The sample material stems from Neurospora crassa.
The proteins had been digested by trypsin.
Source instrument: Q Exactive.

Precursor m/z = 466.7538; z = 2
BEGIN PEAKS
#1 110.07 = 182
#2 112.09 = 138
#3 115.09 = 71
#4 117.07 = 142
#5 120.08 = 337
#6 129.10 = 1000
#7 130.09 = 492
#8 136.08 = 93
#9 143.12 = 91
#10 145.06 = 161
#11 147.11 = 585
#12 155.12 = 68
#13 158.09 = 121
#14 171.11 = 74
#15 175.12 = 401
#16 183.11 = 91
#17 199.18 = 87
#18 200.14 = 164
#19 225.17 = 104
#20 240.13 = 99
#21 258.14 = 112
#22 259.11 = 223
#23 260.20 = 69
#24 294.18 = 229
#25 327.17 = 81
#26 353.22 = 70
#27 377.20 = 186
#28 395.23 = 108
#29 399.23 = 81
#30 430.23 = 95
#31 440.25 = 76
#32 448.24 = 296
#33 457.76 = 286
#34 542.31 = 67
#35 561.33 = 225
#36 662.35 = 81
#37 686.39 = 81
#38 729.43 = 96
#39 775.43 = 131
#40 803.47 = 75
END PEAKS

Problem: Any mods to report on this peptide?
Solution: Negative.

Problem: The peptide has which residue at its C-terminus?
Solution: Lysine, written K.

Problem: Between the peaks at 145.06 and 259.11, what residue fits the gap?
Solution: The gap amounts to 114.05; the matching residue is asparagine (N) at residue mass 114.04.

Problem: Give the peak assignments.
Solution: 147.11 y1 +K, 377.20 y3 +TE, 448.24 y4 +A, 561.33 y5 +I, 145.06 b2 +SG, 259.11 b3 +N, 129.10 y1-H2O, 130.09 y1-NH3, 258.14 y2-H2O, 430.23 y4-H2O, 117.07 a2, 457.76 precursor-H2O^2

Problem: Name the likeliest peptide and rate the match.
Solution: SGNIIATEK, 99%

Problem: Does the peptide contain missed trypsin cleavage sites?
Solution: Missed cleavages: none.

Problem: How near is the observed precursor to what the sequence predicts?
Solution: Expected m/z 466.7560; deviation -4.7 ppm.

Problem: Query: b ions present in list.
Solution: b2 and b3.

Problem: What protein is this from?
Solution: Multiprotein-bridging factor 1 (mbf-1, Q871W6), residues 39 to 47.